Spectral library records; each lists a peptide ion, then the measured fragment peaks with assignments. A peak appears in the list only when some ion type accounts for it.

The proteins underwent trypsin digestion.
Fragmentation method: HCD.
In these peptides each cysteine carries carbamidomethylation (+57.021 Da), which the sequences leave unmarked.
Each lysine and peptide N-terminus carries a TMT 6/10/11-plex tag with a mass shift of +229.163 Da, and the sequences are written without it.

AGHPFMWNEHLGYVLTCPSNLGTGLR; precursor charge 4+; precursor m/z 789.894
{110.070, 77}[immonium H] {133.042, 31}[immonium C(cam)] {136.075, 14}[immonium Y] {175.118, 19}[y1] {217.132, 14}[PF-CO internal] {230.169, 23}[intact tag]
{245.127, 10}[PF internal] {248.146, 7}[b3²⁺] {299.133, 13}[PSN internal] {301.206, 7}[b1] {358.227, 18}[b2] {370.206, 20}[b5²⁺]
{435.726, 14}[b6²⁺] {467.290, 34}[a3] {479.559, 15}[b10³⁺] {479.894, 16}[b10³⁺ iso1] {495.284, 91}[b3] {503.290, 30}[y5]
{536.261, 25}[b12³⁺] {585.785, 20}[b8²⁺] {590.615, 7}[b13³⁺] {590.949, 9}[b13³⁺ iso1] {616.373, 18}[y6] {650.306, 53}[b9²⁺]
{718.835, 38}[b10²⁺] {730.415, 20}[y7] {739.403, 11}[b5] {775.376, 14}[b11²⁺] {803.887, 31}[b12²⁺] {804.389, 36}[b12²⁺ iso1]
{817.446, 30}[y8] {870.440, 13}[b6] {885.418, 15}[b13²⁺] {885.919, 23}[b13²⁺ iso1] {896.487, 8}[y9-H2O] {897.475, 10}[y9-NH3]
{914.498, 100}[y9] {934.952, 7}[b14²⁺] {935.454, 11}[b14²⁺ iso1] {1056.527, 7}[b7] {1074.529, 19}[y10] {1170.563, 8}[b8]
{1175.575, 17}[y11] {1299.605, 20}[b9]
Certainty: confident